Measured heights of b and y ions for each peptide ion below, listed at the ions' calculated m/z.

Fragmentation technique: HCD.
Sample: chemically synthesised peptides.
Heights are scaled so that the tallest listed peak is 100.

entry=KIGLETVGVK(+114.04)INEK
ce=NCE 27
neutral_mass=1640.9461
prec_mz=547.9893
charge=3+
"M/Z","INTENSITY","Annotation"
"147.113","14","y1"
"242.186","6","b2"
"271.171","1","b5^2"
"276.155","9","y2"
"321.695","5","b6^2"
"371.229","3","b7^2"
"373.214","35","y5^2"
"390.198","37","y3"
"399.740","6","b8^2"
"412.292","7","b4"
"422.748","33","y6^2"
"451.259","68","y7^2"
"500.793","17","y8^2"
"503.282","72","y4"
"541.334","24","b5"
"551.317","7","y9^2"
"570.343","11","b10^2"
"615.838","5","y10^2"
"626.885","4","b11^2"
"642.382","77","b6"
"672.380","4","y11^2"
"683.906","2","b12^2"
"700.891","20","y12^2"
"741.451","32","b7"
"745.420","78","y5"
"748.428","6","b13^2"
"757.433","16","y13^2"
"798.472","44","b8"
"844.489","21","y6"
"897.540","22","b9"
"901.510","100","y7"
"1000.579","10","y8"
"1101.626","6","y9"
"1139.678","2","b10"
"1230.669","1","y10"
//

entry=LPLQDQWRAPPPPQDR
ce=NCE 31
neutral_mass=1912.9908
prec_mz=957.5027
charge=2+
"M/Z","INTENSITY","Annotation"
"175.119","50","y1"
"674.349","100","y11^2"
"806.416","67","y7"
"877.453","17","y8"
"1037.553","17","b8"
"1108.590","33","b9"
//

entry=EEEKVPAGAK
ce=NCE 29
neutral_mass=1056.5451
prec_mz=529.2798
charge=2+
"M/Z","INTENSITY","Annotation"
"147.113","27","y1"
"218.150","6","y2"
"259.092","15","b2"
"275.171","12","y3"
"335.716","7","y7^2"
"346.208","3","y4"
"388.135","2","b3"
"400.237","15","y8^2"
"443.261","100","y5"
"464.759","3","y9^2"
"516.230","3","b4"
"542.330","28","y6"
"615.298","15","b5"
"670.425","45","y7"
"799.467","22","y8"
"840.410","2","b8"
"911.447","7","b9"
//

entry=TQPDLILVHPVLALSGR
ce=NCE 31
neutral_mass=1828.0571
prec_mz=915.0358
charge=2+
"M/Z","INTENSITY","Annotation"
"175.119","3","y1"
"230.114","35","b2"
"232.140","1","y2"
"319.172","4","y3"
"327.166","4","b3"
"406.753","2","y8^2"
"432.257","3","y4"
"442.193","4","b4"
"475.283","7","y9^2"
"503.294","5","y5"
"524.817","2","y10^2"
"555.277","9","b5"
"581.359","6","y11^2"
"616.378","4","y6"
"637.901","6","y12^2"
"668.361","10","b6"
"694.443","8","y13^2"
"715.446","4","y7"
"781.445","6","b7"
"800.483","62","y15^2"
"812.499","93","y8"
"880.514","3","b8"
"949.558","100","y9"
"1017.573","6","b9"
"1048.626","51","y10"
"1161.710","60","y11"
"1274.794","23","y12"
"1387.878","7","y13"
"1502.905","5","y14"
"1599.958","32","y15"
//

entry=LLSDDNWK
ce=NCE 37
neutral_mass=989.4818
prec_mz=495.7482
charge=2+
"M/Z","INTENSITY","Annotation"
"147.113","10","y1"
"227.175","21","b2"
"333.192","45","y2"
"447.235","24","y3"
"562.262","28","y4"
"677.289","13","y5"
"764.321","100","y6"
"877.405","24","y7"
//

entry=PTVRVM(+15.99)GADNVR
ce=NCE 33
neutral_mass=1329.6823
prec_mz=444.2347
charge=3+
"M/Z","INTENSITY","Annotation"
"175.119","15","y1"
"199.108","5","b2"
"227.642","3","b4^2"
"274.187","1","y2"
"350.694","1","b6^2"
"388.230","19","y3"
"454.277","1","b4"
"472.237","1","b9^2"
"503.257","7","y4"
"517.264","5","y9^2"
"529.258","1","b10^2"
"566.798","36","y10^2"
"574.294","3","y5"
"617.322","100","y11^2"
"631.316","11","y6"
"778.351","1","y7"
"877.420","3","y8"
//

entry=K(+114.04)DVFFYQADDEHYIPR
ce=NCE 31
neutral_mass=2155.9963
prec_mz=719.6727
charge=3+
"M/Z","INTENSITY","Annotation"
"175.119","13","y1"
"272.172","100","y2"
"343.193","33","y5^2"
"358.172","39","b2"
"385.256","45","y3"
"407.714","12","y6^2"
"457.241","50","b3"
"457.724","2","b6^2"
"465.227","13","y7^2"
"522.741","12","y8^2"
"548.319","63","y4"
"557.272","2","b8^2"
"558.259","27","y9^2"
"604.309","27","b4"
"614.785","4","b9^2"
"622.289","25","y10^2"
"672.299","2","b10^2"
"685.378","38","y5"
"703.820","75","y11^2"
"751.377","34","b5"
"777.355","68","y12^2"
"805.350","5","b12^2"
"814.421","26","y6"
"850.889","61","y13^2"
"900.423","31","y14^2"
"914.441","15","b6"
"929.448","29","y7"
"957.936","13","y15^2"
"1042.499","4","b7"
"1044.474","48","y8"
"1113.536","2","b8"
"1115.512","80","y9"
"1228.563","4","b9"
"1243.570","29","y10"
"1343.590","2","b10"
"1406.634","21","y11"
"1553.702","7","y12"
//

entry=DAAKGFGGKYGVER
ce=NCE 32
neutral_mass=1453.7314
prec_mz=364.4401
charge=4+
"M/Z","INTENSITY","Annotation"
"175.119","47","y1"
"187.071","10","b2"
"202.119","1","y3^2"
"289.156","2","y8^3"
"304.162","28","y2"
"312.161","6","y5^2"
"338.179","13","y9^3"
"376.208","9","y6^2"
"399.884","8","y11^3"
"403.230","13","y3"
"404.719","9","y7^2"
"423.563","5","y12^3"
"433.230","39","y8^2"
"443.225","4","b5"
"460.251","98","y4"
"506.764","15","y9^2"
"526.762","2","b11^2"
"535.275","54","y10^2"
"599.322","13","y11^2"
"623.315","100","y5"
"751.410","5","y6"
"808.431","6","y7"
"865.453","26","y8"
//

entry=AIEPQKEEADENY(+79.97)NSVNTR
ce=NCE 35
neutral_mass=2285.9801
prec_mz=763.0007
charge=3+
"M/Z","INTENSITY","Annotation"
"175.119","27","y1"
"185.128","100","b2"
"276.167","22","y2"
"314.171","6","b3"
"390.210","64","y3"
"489.278","30","y4"
"576.310","66","y5"
"690.353","77","y6"
"874.860","19","y14^2"
"933.383","41","y7"
"987.415","21","y16^2"
"1047.426","29","y8"
"1176.468","7","y9"
"1291.495","8","y10"
"1362.532","15","y11"
"1491.575","6","y12"
//

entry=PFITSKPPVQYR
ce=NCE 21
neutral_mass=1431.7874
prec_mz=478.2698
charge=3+
"M/Z","INTENSITY","Annotation"
"245.128","36","b2"
"358.213","8","b3"
"380.211","28","y6^2"
"487.775","8","y8^2"
"538.298","44","y9^2"
"594.840","100","y10^2"
"662.362","8","y5"
"668.375","40","y11^2"
"674.387","4","b6"
"759.415","24","y6"
//

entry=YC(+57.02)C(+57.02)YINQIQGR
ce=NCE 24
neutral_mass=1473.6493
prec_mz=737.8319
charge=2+
"M/Z","INTENSITY","Annotation"
"175.119","4","y1"
"232.140","39","y2"
"324.101","68","b2"
"360.199","43","y3"
"473.283","29","y4"
"484.132","40","b3"
"576.285","16","y9^2"
"601.342","21","y5"
"647.195","17","b4"
"656.300","32","y10^2"
"715.385","96","y6"
"760.279","15","b5"
"828.469","56","y7"
"874.322","5","b6"
"991.532","51","y8"
"1002.381","8","b7"
"1115.465","7","b8"
"1151.563","100","y9"
"1243.523","4","b9"
"1311.593","2","y10"
//

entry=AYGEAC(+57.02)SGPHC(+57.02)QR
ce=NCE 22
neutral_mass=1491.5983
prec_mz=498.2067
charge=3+
"M/Z","INTENSITY","Annotation"
"235.108","11","b2"
"292.129","2","b3"
"421.172","1","b4"
"501.206","4","y8^2"
"536.724","11","y9^2"
"601.245","5","y10^2"
"629.756","100","y11^2"
"711.288","5","y12^2"
//

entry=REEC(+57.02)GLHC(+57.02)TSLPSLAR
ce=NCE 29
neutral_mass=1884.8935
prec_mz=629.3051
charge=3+
"M/Z","INTENSITY","Annotation"
"175.119","19","y1"
"246.156","2","y2"
"272.166","7","y5^2"
"415.194","5","b3"
"441.698","69","b7^2"
"446.272","5","y4"
"502.763","5","y9^2"
"521.713","40","b8^2"
"543.325","100","y5"
"571.293","38","y10^2"
"572.237","22","b9^2"
"615.753","34","b10^2"
"632.246","15","b5"
"656.409","15","y6"
"672.295","17","b11^2"
"736.361","3","y13^2"
"743.441","47","y7"
"745.330","79","b6"
"764.338","7","b13^2"
"800.882","2","y14^2"
"820.880","4","b14^2"
"844.489","58","y8"
"856.398","3","b15^2"
"865.403","3","y15^2"
"882.389","22","b7"
"1004.519","61","y9"
"1141.578","5","y10"
"1343.583","3","b11"
//